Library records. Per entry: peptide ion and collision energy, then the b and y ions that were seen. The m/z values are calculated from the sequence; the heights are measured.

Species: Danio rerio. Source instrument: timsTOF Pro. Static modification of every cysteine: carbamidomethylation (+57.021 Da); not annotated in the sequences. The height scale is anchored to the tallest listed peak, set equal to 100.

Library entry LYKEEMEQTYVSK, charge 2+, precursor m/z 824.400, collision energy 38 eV
234.145/41.3 = y2
277.155/71.2 = b2
333.213/36.3 = y3
405.250/11.2 = b3
496.277/55.0 = y4
534.292/72.5 = b4
597.324/75.0 = y5
663.335/87.5 = b5
725.383/65.0 = y6
794.375/60.0 = b6
854.425/100.0 = y7
923.418/42.5 = b7
985.466/57.5 = y8
1051.476/11.2 = b8
1114.509/40.0 = y9
1152.524/56.2 = b9
1243.551/32.5 = y10
1315.588/33.7 = b10
1371.646/13.7 = y11
1414.656/38.7 = b11

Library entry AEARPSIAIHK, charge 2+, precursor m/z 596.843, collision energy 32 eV
284.172/19.4 = y2
397.256/53.4 = y3
428.225/47.0 = b4
468.293/8.5 = y4
525.278/3.9 = b5
581.377/7.8 = y5
612.310/19.4 = b6
668.409/3.5 = y6
725.394/27.6 = b7
765.462/23.7 = y7
796.431/76.3 = b8
909.515/100.0 = b9
992.600/8.1 = y9
1046.574/8.1 = b10

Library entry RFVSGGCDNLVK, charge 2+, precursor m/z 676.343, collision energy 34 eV
403.245/22.0 = b3
473.308/100.0 = y4
490.277/100.0 = b4
604.320/22.0 = b6
748.366/48.0 = y6
764.351/76.0 = b7
862.409/64.0 = y8
879.378/92.0 = b8
993.421/52.0 = b9
1048.509/20.0 = y10
1106.505/18.0 = b10
1205.573/36.0 = b11

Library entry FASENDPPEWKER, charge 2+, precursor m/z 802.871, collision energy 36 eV
304.162/19.6 = y2
306.145/7.3 = b3
432.257/65.9 = y3
435.187/20.1 = b4
549.230/10.1 = b5
618.336/25.1 = y4
664.257/100.0 = b6
747.378/12.3 = y5
761.310/29.1 = b7
844.431/28.5 = y6
941.484/93.8 = y7
987.405/6.1 = b9
1056.511/19.6 = y8
1170.554/10.6 = y9
1173.485/5.0 = b10
1299.596/11.7 = y10
1386.628/14.0 = y11

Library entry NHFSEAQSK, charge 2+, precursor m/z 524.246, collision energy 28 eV
234.145/18.4 = y2
252.109/37.6 = b2
362.203/8.8 = y3
399.178/32.0 = b3
433.241/53.6 = y4
486.210/20.8 = b4
562.283/29.6 = y5
615.252/34.4 = b5
649.315/74.4 = y6
686.289/8.0 = b6
796.384/100.0 = y7
814.348/23.2 = b7
901.380/18.4 = b8
933.442/29.6 = y8

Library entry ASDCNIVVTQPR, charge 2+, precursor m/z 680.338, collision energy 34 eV
272.172/11.6 = y2
274.103/10.1 = b3
400.230/11.0 = y3
434.134/14.6 = b4
501.278/51.5 = y4
548.177/16.2 = b5
600.346/70.8 = y5
661.261/23.1 = b6
699.415/100.0 = y6
760.329/4.1 = b7
812.499/19.9 = y7
859.398/7.9 = b8
926.542/8.7 = y8
960.445/4.5 = b9
1086.572/1.8 = y9
1088.504/5.7 = b10
1201.599/4.9 = y10

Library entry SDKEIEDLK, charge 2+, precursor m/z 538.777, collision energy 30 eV
260.197/37.9 = y2
331.161/57.3 = b3
375.224/26.6 = y3
460.204/100.0 = b4
504.266/81.4 = y4
573.288/50.8 = b5
617.350/8.1 = y5
702.330/59.7 = b6
746.393/82.3 = y6
817.357/41.1 = b7
874.488/28.2 = y7
930.441/34.7 = b8
989.515/8.9 = y8

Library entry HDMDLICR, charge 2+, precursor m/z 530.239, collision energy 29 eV
253.093/18.0 = b2
335.150/3.0 = y2
384.134/18.0 = b3
448.234/13.4 = y3
499.161/40.6 = b4
561.318/32.6 = y4
612.245/23.8 = b5
676.345/12.8 = y5
725.329/12.2 = b6
807.385/50.6 = y6
885.359/2.7 = b7
922.412/100.0 = y7

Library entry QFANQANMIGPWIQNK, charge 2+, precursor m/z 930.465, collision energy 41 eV
276.134/64.9 = b2
389.214/50.5 = y3
461.214/100.0 = b4
502.298/52.6 = y4
589.273/15.5 = b5
774.353/42.3 = b7
785.430/62.9 = y6
842.452/29.9 = y7
905.393/28.9 = b8
955.536/11.3 = y8
1200.619/21.7 = y10
1271.656/9.3 = y11
1358.631/19.6 = b12
1599.774/12.4 = b14

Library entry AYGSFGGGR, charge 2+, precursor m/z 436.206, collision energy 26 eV
235.108/12.0 = b2
289.162/4.9 = y3
292.129/6.5 = b3
346.183/46.7 = y4
379.161/29.9 = b4
493.252/50.5 = y5
580.284/36.4 = y6
637.305/100.0 = y7
800.369/16.3 = y8